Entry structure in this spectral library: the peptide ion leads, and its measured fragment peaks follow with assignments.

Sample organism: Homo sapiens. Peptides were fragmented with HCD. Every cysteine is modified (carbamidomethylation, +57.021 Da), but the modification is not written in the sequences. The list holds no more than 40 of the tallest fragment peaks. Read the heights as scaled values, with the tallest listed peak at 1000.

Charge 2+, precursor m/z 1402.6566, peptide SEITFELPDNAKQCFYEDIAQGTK
{129.102, 292} <y1-H2O>
{215.139, 240} <int. IT>
{217.082, 838} <b2>
{221.129, 385} <int. TF-CO>
{249.123, 430} <int. TF>
{277.118, 353} <int. FE>
{305.182, 533} <y3>
{327.130, 228} <int. PDN>
{330.166, 491} <b3>
{378.165, 667} <int. TFE>
{398.166, 377} <int. PDNA>
{413.202, 957} <b4-H2O>
{415.230, 233} <y4-H2O>
{416.214, 408} <y4-NH3>
{431.212, 516} <b4>
{433.241, 573} <y4>
{447.186, 234}
{491.250, 310} <int. EITF>
{504.278, 1000} <y5>
{526.261, 214} <int. PDNAK>
{542.260, 284}
{560.270, 528} <b5-H2O>
{576.230, 329}
{578.283, 250} <b5>
{594.240, 390}
{617.361, 609} <y6>
{689.315, 583} <b6-H2O>
{707.323, 511} <b6>
{732.387, 259} <y7>
{861.432, 351} <y8>
{992.956, 436} <y17++>
{1024.498, 320} <y9>
{1171.569, 260} <y10>
{1331.602, 344} <y11>
{1368.563, 313}
{1442.637, 266} <y12-NH3>
{1460.668, 255}
{1587.760, 273} <y13>
{1772.845, 218}
{1984.902, 441} <y17>
Probability correct: 99%

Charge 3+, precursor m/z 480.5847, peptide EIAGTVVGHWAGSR
{104.053, 604}
{110.072, 315} <imm(H)>
{120.081, 420}
{129.066, 286} <int. AG>
{129.102, 594}
{136.076, 392}
{143.118, 137}
{147.113, 252}
{173.129, 415} <int. TV-CO>
{175.119, 251} <y1>
{186.087, 271}
{189.070, 234}
{195.089, 130} <int. GH>
{197.128, 666}
{200.139, 242}
{201.123, 232} <int. TV>
{212.103, 155} <int. AGT-H2O>
{215.139, 1000} <a2>
{230.114, 202} <int. AGT>
{240.134, 211}
{243.133, 128} <b2>
{251.103, 171}
{283.177, 156}
{311.172, 127}
{333.192, 141}
{357.177, 274} <y6++>
{385.688, 321} <y7++>
{390.209, 286} <y4>
{435.223, 418} <y8++>
{484.755, 199} <y9++>
{535.284, 148} <y10++>
{563.791, 241} <y11++>
{576.288, 541} <y5>
{599.311, 246} <y12++>
{660.346, 452}
{713.345, 213} <y6>
{770.368, 821} <y7>
{773.418, 153}
{830.450, 647}
{869.438, 452} <y8>
Probability correct: 99%